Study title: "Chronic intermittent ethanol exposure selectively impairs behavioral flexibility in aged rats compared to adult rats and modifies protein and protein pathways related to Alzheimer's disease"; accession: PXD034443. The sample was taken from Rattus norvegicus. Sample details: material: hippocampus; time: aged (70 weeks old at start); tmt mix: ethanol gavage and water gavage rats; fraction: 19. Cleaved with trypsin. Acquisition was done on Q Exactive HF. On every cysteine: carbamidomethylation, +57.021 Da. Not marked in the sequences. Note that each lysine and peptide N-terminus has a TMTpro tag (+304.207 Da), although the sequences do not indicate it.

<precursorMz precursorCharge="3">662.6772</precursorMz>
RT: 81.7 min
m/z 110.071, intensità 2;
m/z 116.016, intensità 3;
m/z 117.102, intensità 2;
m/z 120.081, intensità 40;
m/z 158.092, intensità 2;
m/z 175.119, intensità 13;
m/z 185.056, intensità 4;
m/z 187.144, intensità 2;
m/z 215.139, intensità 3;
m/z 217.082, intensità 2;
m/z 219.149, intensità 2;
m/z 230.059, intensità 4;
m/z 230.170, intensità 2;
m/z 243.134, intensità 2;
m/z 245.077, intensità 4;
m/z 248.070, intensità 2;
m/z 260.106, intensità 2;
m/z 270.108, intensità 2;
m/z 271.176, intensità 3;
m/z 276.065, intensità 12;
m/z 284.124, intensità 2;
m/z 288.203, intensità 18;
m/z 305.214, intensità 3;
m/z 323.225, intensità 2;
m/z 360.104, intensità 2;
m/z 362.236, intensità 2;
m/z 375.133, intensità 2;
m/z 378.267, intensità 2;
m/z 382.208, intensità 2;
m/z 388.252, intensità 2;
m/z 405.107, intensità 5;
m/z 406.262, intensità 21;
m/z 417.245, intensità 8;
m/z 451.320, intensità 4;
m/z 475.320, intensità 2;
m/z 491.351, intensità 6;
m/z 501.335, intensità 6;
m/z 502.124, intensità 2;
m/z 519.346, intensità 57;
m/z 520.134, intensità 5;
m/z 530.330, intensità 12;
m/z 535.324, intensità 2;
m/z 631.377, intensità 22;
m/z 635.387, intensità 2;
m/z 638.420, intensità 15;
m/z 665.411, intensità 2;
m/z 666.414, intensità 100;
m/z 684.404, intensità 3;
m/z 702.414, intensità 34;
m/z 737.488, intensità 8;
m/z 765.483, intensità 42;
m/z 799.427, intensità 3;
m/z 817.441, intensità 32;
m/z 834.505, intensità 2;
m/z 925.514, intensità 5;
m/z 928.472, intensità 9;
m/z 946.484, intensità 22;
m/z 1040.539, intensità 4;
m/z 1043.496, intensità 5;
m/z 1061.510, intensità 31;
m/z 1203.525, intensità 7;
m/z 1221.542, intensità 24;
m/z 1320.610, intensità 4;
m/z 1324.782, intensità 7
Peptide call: TIFVCDEDATLELR
Estimated confidence: very high
Next best: none in contention
Elemental formula: C80[13C]7H141N19[15N]2O29S
Theoretical neutral mass: 1985.0100 Da
Intensity explained: 92%
Bonds covered: 13 of 13
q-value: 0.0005
From protein: Glucosamine-6-phosphate isomerase (Gnpda2, F7FL82)
Position in protein: 235-248
Protein's organism: Rattus norvegicus
Observed mass: 1985.010 Da
Fragment matches: 120.081 imm. F | 158.092 y1-NH3 | 175.119 y1 | 187.144 TL-CO internal | 215.139 TL internal | 217.082 DE-CO internal | 243.134 LE internal | 245.077 DE internal | 248.070 CD-CO internal | 260.106 VC internal | 271.176 y2-NH3 | 276.065 CD internal | 288.203 y2 | 305.214 tag ion | 360.104 DED internal | 375.133 VCD internal | 378.267 a1 | 405.107 CDE internal | 406.262 b1 | 417.245 y3 | 491.351 a2 | 501.335 b2-H2O | 519.346 b2 | 520.134 CDED internal | 530.330 y4 | 631.377 y5 | 638.420 a3 | 666.414 b3 | 684.404 y6-H2O | 702.414 y6 | 737.488 a4 | 765.483 b4 | 799.427 y7-H2O | 817.441 y7 | 925.514 b5 | 928.472 y8-H2O | 946.484 y8 | 1040.539 b6 | 1043.496 y9-H2O | 1061.510 y9 | 1203.525 y10-H2O | 1221.542 y10 | 1320.610 y11